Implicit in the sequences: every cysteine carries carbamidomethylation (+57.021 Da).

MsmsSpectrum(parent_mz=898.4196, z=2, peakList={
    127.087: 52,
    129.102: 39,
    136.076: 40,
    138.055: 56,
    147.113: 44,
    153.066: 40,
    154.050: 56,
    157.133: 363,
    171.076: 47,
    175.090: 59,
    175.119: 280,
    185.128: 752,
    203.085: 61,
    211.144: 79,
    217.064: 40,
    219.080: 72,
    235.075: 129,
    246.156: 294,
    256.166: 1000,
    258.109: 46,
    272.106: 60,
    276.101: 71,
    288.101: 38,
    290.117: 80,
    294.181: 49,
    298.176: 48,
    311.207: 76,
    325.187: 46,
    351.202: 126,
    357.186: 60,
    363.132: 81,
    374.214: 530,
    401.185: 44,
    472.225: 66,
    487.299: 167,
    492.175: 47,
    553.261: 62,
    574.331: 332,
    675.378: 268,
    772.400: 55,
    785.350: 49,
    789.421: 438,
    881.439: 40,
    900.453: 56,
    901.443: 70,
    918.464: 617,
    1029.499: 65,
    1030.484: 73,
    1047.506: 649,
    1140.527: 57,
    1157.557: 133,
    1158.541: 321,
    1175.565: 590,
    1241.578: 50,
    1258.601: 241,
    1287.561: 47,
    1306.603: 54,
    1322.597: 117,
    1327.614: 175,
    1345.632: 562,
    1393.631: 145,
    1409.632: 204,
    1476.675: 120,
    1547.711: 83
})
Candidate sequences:
- ALAM[+15.9949]SMQEENTSIQAR (confidence 0.65)
- ALAMSM[+15.9949]QEENTSIQAR (confidence 0.30)
Localization is not certain.
Protein: AN1-type zinc finger protein 2A (LOC118271143, A0A9R0D753) | Protein positions: 189-204 | Protein's organism: Spodoptera frugiperda
Peak identities, taking the likeliest candidate: 157.133 is a2; 175.119 is y1; 185.128 is b2; 217.064 is internal M[+15.9949]S-H2O; 219.080 is internal AM[+15.9949]; 235.075 is internal M[+15.9949]S; 246.156 is y2; 256.166 is b3; 258.109 is internal QE; 357.186 is y3-NH3; 374.214 is y3; 472.225 is b5-H2O; 487.299 is y4; 574.331 is y5; 675.378 is y6; 772.400 is y7-NH3; 789.421 is y7; 900.453 is y8-H2O; 901.443 is y8-NH3; 918.464 is y8; 1029.499 is y9-H2O; 1030.484 is y9-NH3; 1047.506 is y9; 1157.557 is y10-H2O; 1158.541 is y10-NH3; 1175.565 is y10; 1306.603 is y11; 1393.631 is y12; 1476.675 is y13-CH4SO; 1547.711 is y14-CH4SO

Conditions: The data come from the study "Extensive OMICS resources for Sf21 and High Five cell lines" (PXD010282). The study's record names Spodoptera frugiperda and Trichoplusia ni. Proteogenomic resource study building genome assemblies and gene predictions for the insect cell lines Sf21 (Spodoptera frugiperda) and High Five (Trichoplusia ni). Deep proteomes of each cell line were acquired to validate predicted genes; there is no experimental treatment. Sample details: strain: Sf21; material: cells; extract: tryptic peptides, high pH reversed-phase prefractionated; method: MaxQuant Andromeda peak list, HCD FTMS. The proteins were cleaved with trypsin. Fragment m/z values are singly charged equivalents where a charge could be assigned, and as recorded otherwise.